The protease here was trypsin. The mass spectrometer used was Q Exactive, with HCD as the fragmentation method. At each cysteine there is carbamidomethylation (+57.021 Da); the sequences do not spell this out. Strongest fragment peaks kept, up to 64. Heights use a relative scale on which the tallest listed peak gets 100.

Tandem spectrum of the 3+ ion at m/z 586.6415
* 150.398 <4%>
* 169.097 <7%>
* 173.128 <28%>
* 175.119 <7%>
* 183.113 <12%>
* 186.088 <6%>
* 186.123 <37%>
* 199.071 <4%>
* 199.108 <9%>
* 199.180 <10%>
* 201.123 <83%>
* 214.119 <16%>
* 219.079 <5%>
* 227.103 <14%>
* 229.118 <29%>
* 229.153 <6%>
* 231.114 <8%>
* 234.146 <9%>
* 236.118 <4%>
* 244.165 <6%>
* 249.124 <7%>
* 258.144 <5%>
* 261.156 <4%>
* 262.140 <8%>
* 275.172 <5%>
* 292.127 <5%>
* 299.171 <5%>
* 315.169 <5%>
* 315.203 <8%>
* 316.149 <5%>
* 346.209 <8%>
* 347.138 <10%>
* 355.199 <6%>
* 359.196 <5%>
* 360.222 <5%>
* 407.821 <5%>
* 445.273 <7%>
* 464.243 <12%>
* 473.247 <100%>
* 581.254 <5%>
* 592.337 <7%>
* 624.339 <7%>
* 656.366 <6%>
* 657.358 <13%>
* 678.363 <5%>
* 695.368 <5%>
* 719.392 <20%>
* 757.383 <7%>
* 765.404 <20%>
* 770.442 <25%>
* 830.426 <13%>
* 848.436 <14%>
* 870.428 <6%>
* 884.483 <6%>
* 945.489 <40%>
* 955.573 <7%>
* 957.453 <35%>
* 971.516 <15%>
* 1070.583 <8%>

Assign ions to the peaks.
{"a2": 201.12, "b2": 229.12, "y7": 770.44, "y14^2+": 765.40, "internal SMQ": 347.14, "y3": 346.21, "y10": 1070.58, "y11^2+": 592.34, "y4": 445.27, "y12^2+": 656.37, "b3": 316.15, "internal VAQ": 299.17, "y2-NH3": 258.14, "y2": 275.17}

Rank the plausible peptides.
VESMQIDGKPVEVAQK
Chance of being right: 99%
Close rivals: n/a

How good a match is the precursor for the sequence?
Theoretical m/z = 586.6416, thus error = -0.2 ppm.